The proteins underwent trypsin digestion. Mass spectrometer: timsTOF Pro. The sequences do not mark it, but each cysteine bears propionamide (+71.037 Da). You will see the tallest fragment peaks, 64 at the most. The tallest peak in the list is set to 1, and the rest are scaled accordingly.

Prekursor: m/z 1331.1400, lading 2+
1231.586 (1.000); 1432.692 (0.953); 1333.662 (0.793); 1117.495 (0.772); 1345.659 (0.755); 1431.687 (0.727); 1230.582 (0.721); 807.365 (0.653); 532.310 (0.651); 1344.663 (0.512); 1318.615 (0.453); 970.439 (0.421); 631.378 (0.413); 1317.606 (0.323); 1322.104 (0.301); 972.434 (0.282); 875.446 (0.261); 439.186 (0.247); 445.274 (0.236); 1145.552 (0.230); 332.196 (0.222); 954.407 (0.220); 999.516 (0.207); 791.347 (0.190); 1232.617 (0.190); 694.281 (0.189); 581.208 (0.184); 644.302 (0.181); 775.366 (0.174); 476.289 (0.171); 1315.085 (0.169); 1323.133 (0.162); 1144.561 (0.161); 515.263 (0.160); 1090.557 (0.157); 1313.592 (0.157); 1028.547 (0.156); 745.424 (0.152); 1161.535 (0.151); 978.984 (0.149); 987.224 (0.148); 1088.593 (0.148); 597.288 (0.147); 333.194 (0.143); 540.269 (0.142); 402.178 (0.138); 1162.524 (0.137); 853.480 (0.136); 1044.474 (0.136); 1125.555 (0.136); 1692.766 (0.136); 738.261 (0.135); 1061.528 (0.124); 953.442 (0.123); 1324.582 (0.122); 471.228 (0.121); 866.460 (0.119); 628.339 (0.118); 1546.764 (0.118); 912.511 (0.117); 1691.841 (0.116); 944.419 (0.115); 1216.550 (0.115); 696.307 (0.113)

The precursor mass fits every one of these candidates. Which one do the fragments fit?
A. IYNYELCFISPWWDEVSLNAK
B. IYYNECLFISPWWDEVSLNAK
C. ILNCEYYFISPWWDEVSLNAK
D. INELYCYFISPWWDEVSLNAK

Final answer: C, ILNCEYYFISPWWDEVSLNAK. The number of matched b and y ions is 13 for A, 13 for B, 16 for C and 14 for D.

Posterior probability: 0.99
Identified fragments: {"1231.59": "b9 isotope", "1432.69": "y12 isotope", "1117.50": "b8", "1345.66": "y11 isotope", "1431.69": "y12", "1230.58": "b9", "807.37": "b6", "532.31": "y5", "1344.66": "y11", "1318.62": "b10 isotope", "970.44": "b7", "631.38": "y6", "1317.61": "b10", "875.45": "y8", "445.27": "y4", "332.20": "y3", "644.30": "b5", "515.26": "b4", "402.18": "internal LNC", "1061.53": "y9", "1691.84": "y14"}